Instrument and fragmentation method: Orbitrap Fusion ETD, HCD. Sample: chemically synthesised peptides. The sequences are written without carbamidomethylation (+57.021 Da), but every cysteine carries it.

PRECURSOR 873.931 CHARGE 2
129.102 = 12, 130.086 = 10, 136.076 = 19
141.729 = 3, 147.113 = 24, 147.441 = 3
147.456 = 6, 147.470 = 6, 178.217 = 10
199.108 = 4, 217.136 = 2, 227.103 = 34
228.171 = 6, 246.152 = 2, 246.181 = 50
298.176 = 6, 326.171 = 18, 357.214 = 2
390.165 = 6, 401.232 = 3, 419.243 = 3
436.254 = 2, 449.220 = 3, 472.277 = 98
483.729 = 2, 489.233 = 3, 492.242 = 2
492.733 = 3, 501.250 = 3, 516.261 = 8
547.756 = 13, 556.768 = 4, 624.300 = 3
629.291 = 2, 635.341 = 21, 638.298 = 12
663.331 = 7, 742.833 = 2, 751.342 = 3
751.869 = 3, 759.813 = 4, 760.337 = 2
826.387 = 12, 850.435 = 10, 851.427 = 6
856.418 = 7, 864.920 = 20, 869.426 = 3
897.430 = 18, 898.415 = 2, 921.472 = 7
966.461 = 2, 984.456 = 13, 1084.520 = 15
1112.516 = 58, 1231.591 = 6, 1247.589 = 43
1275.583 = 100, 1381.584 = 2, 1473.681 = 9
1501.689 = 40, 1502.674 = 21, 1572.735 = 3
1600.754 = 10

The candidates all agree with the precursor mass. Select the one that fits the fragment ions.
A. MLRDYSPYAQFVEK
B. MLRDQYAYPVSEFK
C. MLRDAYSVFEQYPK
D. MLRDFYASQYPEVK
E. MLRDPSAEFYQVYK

Pick D, MLRDFYASQYPEVK.

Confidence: confident, 99%
Marked peaks: 147.113 -> y1, 246.181 -> y2, 472.277 -> y4, 635.341 -> y5, 850.435 -> y7, 921.472 -> y8, 1084.520 -> y9, 1231.591 -> y10, 751.869 -> y12^2, 401.232 -> b3, 516.261 -> b4, 663.331 -> b5, 826.387 -> b6, 897.430 -> b7, 449.220 -> b7^2, 984.456 -> b8, 492.733 -> b8^2, 1112.516 -> b9, 556.768 -> b9^2, 1275.583 -> b10, 638.298 -> b10^2, 1501.689 -> b12, 751.342 -> b12^2, 1600.754 -> b13, 129.102 -> y1-H2O, 130.086 -> y1-NH3, 228.171 -> y2-H2O, 357.214 -> y3-H2O, 966.461 -> b8-H2O, 483.729 -> b8-H2O^2, 547.756 -> b9-H2O^2, 629.291 -> b10-H2O^2, 742.833 -> b12-NH3^2, 217.136 -> a2, 869.426 -> a7, 1247.589 -> a10, 1473.681 -> a12, 1572.735 -> a13, 864.920 -> precursor-H2O^2, 199.108 -> internal PE-CO, 227.103 -> internal PE, 326.171 -> internal PEV, 390.165 -> internal YPE, 489.233 -> internal YPEV, 136.076 -> imm Y, 851.427 -> y7 M+1, 1502.674 -> b12 M+1